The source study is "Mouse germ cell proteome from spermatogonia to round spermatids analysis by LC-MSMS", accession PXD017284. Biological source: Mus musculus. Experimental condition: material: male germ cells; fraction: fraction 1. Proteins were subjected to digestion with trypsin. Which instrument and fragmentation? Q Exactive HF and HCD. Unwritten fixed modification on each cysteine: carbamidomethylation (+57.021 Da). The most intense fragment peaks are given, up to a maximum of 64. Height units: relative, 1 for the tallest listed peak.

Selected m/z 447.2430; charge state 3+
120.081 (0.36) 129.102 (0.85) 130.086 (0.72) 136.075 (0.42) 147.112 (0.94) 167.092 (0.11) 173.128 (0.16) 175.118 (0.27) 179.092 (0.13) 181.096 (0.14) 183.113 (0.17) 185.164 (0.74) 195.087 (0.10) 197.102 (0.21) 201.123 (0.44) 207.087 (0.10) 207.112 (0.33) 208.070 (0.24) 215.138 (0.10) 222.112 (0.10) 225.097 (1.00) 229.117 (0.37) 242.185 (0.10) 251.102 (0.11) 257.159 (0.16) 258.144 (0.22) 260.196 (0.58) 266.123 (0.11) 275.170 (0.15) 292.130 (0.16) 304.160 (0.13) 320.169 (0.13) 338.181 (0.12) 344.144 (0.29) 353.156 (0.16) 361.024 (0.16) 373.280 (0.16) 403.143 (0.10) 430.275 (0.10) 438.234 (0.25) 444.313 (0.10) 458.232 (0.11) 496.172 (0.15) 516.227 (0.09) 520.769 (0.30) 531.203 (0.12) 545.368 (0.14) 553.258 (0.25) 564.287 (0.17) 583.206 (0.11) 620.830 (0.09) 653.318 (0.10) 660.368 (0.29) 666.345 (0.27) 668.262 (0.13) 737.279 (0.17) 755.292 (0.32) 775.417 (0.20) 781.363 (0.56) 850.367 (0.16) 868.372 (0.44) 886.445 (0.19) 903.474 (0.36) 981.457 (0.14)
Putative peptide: VLSHQDDTALLK (0.99)
PTMs: none
Precursor error: -5.3 ppm
Cleavages seen: 10 of 11
Source protein: Cullin-5 (Cul5, Q9D5V5)
Position in protein: 80-91
Precursor neutral mass: 1338.707 Da
Order taken from the database: none
Fragment annotation:
- 147.112: y1
- 129.102: y1-18
- 185.164: a2
- 130.086: y1-17
- 260.196: y2
- 903.474: y8
- 520.769: y9^2+
- 775.417: y7
- 886.445: y8-17
- 564.287: y10^2+
- 373.280: y3
- 353.156: SHQ internal
- 545.368: y5
- 320.169: LSH-18 internal
- 338.181: LSH internal
- 242.185: y2-18
- 444.313: y4
- 403.143: DDTA internal
- 620.830: y11^2+